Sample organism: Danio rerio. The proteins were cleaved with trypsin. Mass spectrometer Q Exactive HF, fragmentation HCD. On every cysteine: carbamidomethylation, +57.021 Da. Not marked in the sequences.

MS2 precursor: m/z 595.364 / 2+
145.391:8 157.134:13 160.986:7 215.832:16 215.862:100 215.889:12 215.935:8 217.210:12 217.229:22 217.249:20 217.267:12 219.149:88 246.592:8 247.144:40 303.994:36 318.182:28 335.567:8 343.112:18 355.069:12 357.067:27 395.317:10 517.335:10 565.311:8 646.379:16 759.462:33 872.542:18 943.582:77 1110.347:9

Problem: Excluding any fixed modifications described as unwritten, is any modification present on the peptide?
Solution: No, nothing to report.

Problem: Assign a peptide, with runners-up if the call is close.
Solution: FVAILESVLAK
Estimated probability: 99%
Could also be: none

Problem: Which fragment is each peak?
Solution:
m/z 219.15: a2
m/z 247.14: b2
m/z 318.18: b3
m/z 517.34: y5
m/z 646.38: y6
m/z 759.46: y7
m/z 872.54: y8
m/z 943.58: y9

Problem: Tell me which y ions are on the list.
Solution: y5, y6, y7, y8 and y9.

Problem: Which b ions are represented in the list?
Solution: b2 and b3.

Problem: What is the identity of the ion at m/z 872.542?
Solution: Peak at m/z 872.542, assigned y8: the last 8 residues (ILESVLAK), charge 1+.